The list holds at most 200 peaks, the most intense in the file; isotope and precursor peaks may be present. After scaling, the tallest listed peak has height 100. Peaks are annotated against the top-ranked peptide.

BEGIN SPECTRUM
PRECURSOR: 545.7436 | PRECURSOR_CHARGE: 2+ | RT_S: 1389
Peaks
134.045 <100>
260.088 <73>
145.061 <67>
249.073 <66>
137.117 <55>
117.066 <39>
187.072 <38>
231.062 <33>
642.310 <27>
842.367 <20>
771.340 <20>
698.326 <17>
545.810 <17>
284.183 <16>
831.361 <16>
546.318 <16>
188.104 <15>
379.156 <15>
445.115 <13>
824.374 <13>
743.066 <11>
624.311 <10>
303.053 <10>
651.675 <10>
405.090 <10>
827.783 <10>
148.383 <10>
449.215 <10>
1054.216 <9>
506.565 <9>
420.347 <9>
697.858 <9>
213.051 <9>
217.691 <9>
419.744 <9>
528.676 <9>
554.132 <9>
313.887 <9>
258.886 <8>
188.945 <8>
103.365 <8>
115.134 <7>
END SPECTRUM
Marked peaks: y1 at 134.045, y2 at 249.073, b2 at 145.061, b3 at 260.088, y2-H2O at 231.062, a2 at 117.066, internal-AD at 187.072, internal-FK[Label:13C(6)15N(2)] at 284.183
ID: SGDFK[Label:13C(6)15N(2)]VEADD
Est. probability: 99%
Theoretical neutral mass: 1089.4706 Da; Mass error: +1.9 ppm; Share of listed intensity explained: 49%; Backbone bonds with an ion: 4 of 9; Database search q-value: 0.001; Observed mass: 1089.473 Da; Residues whose order the peaks leave open: S1-G2, F4-A8

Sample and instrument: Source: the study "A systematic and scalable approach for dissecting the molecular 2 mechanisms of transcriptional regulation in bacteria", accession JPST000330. Organism: Escherichia coli. Digestion enzyme: trypsin. Instrument: LTQ Orbitrap Elite; fragmentation: HCD.